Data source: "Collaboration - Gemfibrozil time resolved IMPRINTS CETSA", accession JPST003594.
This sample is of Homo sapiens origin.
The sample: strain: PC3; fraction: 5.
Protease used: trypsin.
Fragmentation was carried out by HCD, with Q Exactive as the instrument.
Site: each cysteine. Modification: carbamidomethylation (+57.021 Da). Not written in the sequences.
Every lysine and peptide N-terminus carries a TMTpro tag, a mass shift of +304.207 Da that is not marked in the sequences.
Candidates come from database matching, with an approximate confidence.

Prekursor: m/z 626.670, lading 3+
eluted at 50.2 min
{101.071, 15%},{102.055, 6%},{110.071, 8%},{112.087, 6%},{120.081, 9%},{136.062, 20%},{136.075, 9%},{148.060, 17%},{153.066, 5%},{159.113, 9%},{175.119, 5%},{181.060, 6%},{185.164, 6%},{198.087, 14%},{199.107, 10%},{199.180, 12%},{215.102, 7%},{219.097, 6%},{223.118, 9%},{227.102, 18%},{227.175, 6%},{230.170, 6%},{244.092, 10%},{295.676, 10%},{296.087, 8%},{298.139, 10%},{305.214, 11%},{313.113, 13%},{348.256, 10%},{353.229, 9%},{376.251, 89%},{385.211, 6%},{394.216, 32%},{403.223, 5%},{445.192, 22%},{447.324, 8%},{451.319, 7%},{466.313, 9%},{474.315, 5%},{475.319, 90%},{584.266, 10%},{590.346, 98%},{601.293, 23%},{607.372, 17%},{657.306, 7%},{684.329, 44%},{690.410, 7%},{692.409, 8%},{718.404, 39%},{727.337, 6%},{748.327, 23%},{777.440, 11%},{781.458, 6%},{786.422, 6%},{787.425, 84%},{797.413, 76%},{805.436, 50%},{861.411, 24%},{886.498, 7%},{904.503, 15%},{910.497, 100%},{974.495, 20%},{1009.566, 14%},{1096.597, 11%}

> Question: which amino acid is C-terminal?
Residue: glutamate (E).

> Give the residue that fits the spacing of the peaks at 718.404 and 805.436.
The peaks are 87.032 apart, matching serine (S) with residue mass 87.032.

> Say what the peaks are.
[(910.497, "y8-64"), (590.346, "b3"), (475.319, "b2"), (376.251, "b1"), (787.425, "b5-18"), (797.413, "y7-64"), (805.436, "b5"), (684.329, "y6-64"), (718.404, "b4"), (861.411, "y7"), (748.327, "y6"), (601.293, "y5"), (445.192, "y4"), (974.495, "y8"), (227.102, "internal-PE"), (148.060, "y1"), (101.071, "imm Q"), (904.503, "b6"), (1009.566, "y9-64"), (199.180, "internal-LL-28"), (305.214, "intact tag"), (777.440, "a5"), (1096.597, "y10-64"), (199.107, "internal-PE-28"), (348.256, "a1"), (244.092, "internal-DQ"), (584.266, "y5-17"), (298.139, "internal-PEA"), (447.324, "a2"), (690.410, "a4"), (886.498, "b6-18"), (215.102, "internal-VD"), (102.055, "imm E"), (219.097, "y2"), (227.175, "internal-LL"), (112.087, "imm R-17")]

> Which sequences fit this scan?
AVDQSVLLM(ox)RPEAE, near certain, 99%

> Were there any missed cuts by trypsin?
Missed sites: 0.

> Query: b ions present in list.
b1, b2, b3, b4, b5 and b6.